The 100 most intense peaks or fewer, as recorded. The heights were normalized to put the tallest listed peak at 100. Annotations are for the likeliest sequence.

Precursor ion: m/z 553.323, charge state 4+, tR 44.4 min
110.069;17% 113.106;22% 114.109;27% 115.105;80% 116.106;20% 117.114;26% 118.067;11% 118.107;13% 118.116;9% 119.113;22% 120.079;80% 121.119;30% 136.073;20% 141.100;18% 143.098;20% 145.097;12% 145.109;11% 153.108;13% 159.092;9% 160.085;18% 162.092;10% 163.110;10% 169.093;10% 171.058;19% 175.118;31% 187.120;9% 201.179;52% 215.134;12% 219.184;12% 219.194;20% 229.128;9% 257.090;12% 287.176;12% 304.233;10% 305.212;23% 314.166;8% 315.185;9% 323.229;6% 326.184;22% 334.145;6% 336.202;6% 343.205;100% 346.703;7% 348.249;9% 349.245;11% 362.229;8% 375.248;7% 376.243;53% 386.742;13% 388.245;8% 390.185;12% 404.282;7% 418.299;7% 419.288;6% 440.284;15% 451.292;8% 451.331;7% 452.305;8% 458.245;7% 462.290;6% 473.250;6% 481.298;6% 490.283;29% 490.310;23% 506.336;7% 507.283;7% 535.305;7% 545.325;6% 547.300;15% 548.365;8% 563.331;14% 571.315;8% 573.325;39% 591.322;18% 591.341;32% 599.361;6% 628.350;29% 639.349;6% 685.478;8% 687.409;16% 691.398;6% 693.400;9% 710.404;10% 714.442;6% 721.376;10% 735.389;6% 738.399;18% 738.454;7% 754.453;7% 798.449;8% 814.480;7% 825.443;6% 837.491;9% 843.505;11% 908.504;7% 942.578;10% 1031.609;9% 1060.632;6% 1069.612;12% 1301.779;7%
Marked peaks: 113.106 (reporter ion), 114.109 (reporter ion), 115.105 (reporter ion), 116.106 (reporter ion), 117.114 (reporter ion), 118.107 (reporter ion), 118.116 (reporter ion), 119.113 (reporter ion), 121.119 (reporter ion), 175.118 (y1), 229.128 (y2-NH3), 305.212 (whole tag), 314.166 (internal-AEL), 326.184 (y3-NH3), 343.205 (y3), 348.249 (a1), 376.243 (b1), 458.245 (y4), 462.290 (a2), 490.283 (b2), 563.331 (a3), 571.315 (y5), 573.325 (b3-H2O), 591.341 (b3), 628.350 (y6), 687.409 (y10^2+), 710.404 (a4), 721.376 (b4-NH3), 738.399 (b4), 837.491 (b5), 908.504 (b6), 1060.632 (y7)
Possible peptides:
1. (+304.21)-ANTFVAELK(+304.21)GLDPAR	very high
PTMs: an iTRAQ 8-plex tag on the N-terminus and an iTRAQ 8-plex tag on K9 | Formula: C85[13C]14H164N26[15N]2O28 | Matched intensity: 48% | Neutral mass: 2209.263 Da | Order not fixed by the main ion series: E7-L8, P13-A14

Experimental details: The biological material was derived from Mus musculus. Experimental condition: material: cultured fibroblast cells; time: 24 h treatment; medium: DMEM with 10% fetal bovine serum; mixed in run: normal NIH-3T3 and Ras-transformed NIH-3T3 cells treated with vehicle (DMSO), geldanamycin, PU-H71 or pochoxime A. The proteins had been digested by trypsin. Data acquired on TripleTOF 5600.